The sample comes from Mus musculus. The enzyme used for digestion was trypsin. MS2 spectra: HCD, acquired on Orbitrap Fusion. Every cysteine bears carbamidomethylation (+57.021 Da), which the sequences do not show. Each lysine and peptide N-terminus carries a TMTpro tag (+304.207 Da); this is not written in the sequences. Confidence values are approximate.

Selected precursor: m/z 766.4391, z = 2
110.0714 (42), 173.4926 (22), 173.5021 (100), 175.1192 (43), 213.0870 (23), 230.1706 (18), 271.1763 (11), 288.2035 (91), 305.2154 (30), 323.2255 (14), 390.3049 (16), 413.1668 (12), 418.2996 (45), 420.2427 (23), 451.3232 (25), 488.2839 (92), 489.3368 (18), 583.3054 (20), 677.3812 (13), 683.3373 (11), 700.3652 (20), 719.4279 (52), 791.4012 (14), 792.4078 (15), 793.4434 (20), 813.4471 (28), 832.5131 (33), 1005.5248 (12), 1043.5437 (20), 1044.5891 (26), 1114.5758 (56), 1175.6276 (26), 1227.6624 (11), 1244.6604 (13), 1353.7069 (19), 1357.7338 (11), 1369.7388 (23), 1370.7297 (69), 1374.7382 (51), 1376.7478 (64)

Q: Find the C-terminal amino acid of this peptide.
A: It is arginine (R).

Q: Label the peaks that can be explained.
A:
488.2839	y4
288.2035	y2
1114.5758	y10
719.4279	b4
418.2996	b1
175.1192	y1
832.5131	b5
305.2154	whole tag
813.4471	y7
1044.5891	b7
213.0870	internal PD
1043.5437	y9
700.3652	y6
489.3368	b2
390.3049	a1
413.1668	internal PDAE
683.3373	y6-NH3
271.1763	y2-NH3

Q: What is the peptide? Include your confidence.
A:
  LATELPDAELR, firm, 99%